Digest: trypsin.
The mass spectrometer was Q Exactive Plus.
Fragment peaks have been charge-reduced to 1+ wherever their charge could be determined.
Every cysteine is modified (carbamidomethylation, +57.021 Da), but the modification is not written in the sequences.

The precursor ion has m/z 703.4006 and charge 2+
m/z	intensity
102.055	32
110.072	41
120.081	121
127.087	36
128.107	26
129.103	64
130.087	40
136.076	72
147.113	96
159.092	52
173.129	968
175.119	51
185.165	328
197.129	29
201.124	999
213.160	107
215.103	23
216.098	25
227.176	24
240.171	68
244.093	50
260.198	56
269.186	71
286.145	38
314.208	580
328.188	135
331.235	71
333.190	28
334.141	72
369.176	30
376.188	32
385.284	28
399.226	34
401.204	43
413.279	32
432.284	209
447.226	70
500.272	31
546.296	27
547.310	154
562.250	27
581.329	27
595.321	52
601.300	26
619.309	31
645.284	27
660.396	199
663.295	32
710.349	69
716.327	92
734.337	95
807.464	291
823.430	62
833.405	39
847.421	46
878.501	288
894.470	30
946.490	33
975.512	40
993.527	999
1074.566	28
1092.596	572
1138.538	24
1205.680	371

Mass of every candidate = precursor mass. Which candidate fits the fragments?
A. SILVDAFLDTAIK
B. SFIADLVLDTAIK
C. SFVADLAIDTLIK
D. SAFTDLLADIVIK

Which one? A, SILVDAFLDTAIK. b and y ions matched to peaks: 14 for A, 6 for B, 2 for C and 2 for D.

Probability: 99%
Explained peaks: 147.113 y1 +K; 260.198 y2 +I; 331.235 y3 +A; 432.284 y4 +T; 547.310 y5 +D; 660.396 y6 +L; 807.464 y7 +F; 878.501 y8 +A; 993.527 y9 +D; 1092.596 y10 +V; 1205.680 y11 +L; 201.124 b2 +SI; 314.208 b3 +L; 413.279 b4 +V; 129.103 y1-H2O; 130.087 y1-NH3; 975.512 y9-H2O; 581.329 b6-H2O; 173.129 a2; 385.284 a4; 185.165 internal-LV-CO; 213.160 internal-LV; 215.103 internal-VD; 227.176 internal-IL; 328.188 internal-LVD; 334.141 internal-DAF; 376.188 internal-FLD; 399.226 internal-LVDA; 401.204 internal-LDTA; 447.226 internal-DAFL; 120.081 immonium F